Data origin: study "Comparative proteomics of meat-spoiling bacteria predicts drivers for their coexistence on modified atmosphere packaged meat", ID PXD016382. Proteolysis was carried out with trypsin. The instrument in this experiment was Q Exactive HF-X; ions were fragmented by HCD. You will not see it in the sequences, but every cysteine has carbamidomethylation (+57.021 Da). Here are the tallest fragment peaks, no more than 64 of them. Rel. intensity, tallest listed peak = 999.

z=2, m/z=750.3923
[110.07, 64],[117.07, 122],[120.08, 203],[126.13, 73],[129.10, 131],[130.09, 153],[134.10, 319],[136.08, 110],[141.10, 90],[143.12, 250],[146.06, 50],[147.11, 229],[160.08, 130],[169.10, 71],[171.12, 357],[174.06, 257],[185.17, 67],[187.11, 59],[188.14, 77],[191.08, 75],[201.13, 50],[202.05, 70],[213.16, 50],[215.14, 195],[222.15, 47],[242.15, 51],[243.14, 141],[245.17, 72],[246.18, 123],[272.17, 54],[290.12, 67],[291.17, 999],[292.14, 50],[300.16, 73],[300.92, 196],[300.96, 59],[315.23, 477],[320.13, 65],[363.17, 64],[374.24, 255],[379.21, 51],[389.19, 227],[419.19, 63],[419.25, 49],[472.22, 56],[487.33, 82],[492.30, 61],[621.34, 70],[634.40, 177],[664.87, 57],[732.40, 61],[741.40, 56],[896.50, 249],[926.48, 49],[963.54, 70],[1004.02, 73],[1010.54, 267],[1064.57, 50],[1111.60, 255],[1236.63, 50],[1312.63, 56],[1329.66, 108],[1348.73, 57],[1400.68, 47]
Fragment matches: y1 +K = 147.11, y2 +V = 246.18, y4 +GA = 374.24, y5 +L = 487.33, y6 +F = 634.40, y8 +FD = 896.50, y9 +N = 1010.54, y10 +T = 1111.60, y11 +W[+31.9898] = 1329.66, b2 +VA = 171.12, b3 +W[+31.9898] = 389.19, y1-H2O = 129.10, y1-NH3 = 130.09, y7-NH3 = 732.40, y11-NH3 = 1312.63, b4-H2O = 472.22, a2 = 143.12, int. LGA = 242.15, int. TNF = 363.17, imm. F = 120.08
Best hit: VAW[+31.9898]TNFDFLGAVK
Estimated confidence: 90%
Runners-up: none in contention
Chemical formula: C71H102N16O20; Monoisotopic mass: 1498.7456 Da; Precursor error: +16.3 ppm; Intensity explained: 40%; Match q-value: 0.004; Observed mass: 1498.770 Da